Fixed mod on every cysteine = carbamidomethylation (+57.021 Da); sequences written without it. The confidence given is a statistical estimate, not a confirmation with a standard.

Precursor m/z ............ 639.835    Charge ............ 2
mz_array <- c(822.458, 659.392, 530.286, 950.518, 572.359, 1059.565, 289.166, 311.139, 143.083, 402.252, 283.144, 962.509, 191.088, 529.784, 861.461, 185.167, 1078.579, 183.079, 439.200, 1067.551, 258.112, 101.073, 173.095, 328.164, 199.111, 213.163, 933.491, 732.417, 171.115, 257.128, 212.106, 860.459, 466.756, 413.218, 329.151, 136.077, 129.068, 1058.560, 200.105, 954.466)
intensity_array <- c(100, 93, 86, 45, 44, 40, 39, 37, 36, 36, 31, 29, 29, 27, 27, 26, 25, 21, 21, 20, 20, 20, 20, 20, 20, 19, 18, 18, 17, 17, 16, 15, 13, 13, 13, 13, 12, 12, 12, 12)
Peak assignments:
m/z 101.073: Q immonium
m/z 129.068: AG internal
m/z 136.077: Y immonium
m/z 171.115: GI internal
m/z 173.095: a2
m/z 183.079: b2-H2O
m/z 200.105: AQ internal
m/z 257.128: GAQ internal
m/z 258.112: b3
m/z 289.166: y3
m/z 311.139: b4-H2O
m/z 328.164: AGAQ internal
m/z 329.151: b4
m/z 402.252: y4
m/z 439.200: b5-H2O
m/z 466.756: y9-H2O++
m/z 572.359: y6
m/z 659.392: y7
m/z 822.458: y8
m/z 933.491: y9-NH3
m/z 950.518: y9
m/z 1078.579: y11
Proposed sequence: EAGAQYSGILGGR
Confidence: 0.99
Mods: none; Elemental formula: C54H87N17O19; Share of listed intensity explained: 58%; Bond coverage: 8 of 12; From protein: Tagatose 1,6-diphosphate aldolase (lacD, A0AAW9JLI2); Location: 272-284; Species: Carnobacterium maltaromaticum; Precursor neutral mass: 1277.655 Da

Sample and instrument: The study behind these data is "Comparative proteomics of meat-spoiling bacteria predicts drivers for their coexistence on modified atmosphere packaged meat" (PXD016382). Conditions of this sample: material: bacterial cells; medium: meat simulation medium; time: exponential growth phase. Proteolysis: trypsin. Instrument: Q Exactive HF-X, HCD.